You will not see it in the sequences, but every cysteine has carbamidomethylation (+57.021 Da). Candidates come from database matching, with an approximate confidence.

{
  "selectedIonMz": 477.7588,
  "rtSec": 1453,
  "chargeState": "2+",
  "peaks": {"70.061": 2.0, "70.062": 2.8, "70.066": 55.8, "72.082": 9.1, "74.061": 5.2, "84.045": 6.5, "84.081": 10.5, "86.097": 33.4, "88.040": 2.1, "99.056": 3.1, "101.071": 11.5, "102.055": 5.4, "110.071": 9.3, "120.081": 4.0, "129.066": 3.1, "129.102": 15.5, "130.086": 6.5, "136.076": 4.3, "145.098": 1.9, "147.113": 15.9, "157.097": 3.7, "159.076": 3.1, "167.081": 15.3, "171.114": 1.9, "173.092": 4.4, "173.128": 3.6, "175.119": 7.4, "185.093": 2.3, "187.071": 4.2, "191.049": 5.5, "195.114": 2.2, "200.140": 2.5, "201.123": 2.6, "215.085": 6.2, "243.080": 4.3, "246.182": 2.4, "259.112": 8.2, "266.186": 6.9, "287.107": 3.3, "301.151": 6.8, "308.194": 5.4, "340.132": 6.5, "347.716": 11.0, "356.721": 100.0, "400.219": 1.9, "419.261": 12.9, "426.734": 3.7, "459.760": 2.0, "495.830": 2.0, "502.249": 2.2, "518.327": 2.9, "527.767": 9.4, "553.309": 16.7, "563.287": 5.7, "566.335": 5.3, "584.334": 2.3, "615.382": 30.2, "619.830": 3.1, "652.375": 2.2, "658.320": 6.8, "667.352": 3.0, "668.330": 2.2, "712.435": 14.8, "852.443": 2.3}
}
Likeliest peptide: (pyro)-QMPPVGSKK
Confidence in the match: secure
Mods: cyclisation to pyroglutamate on the N-terminus
Elemental formula: C42H71N11O12S
Calculated monoisotopic mass: 953.5004 Da
Error: +2.7 ppm
Explained intensity: 59%
Observed mass: 953.503 Da
Fragment matches: 70.066 is imm P, 72.082 is imm V, 84.045 is a1, 84.081 is imm K-17, 101.071 is imm Q, 129.102 is y1-18, 130.086 is y1-17, 147.113 is y1, 157.097 is VG internal, 195.114 is PP internal, 215.085 is a2, 243.080 is b2, 308.194 is y6(2+), 340.132 is b3, 347.716 is y7-18(2+), 356.721 is y7(2+), 419.261 is y4, 518.327 is y5, 615.382 is y6, 712.435 is y7

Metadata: The analysed material came from Homo sapiens. Proteins were proteolysed with trypsin. Precursor fragmentation: HCD.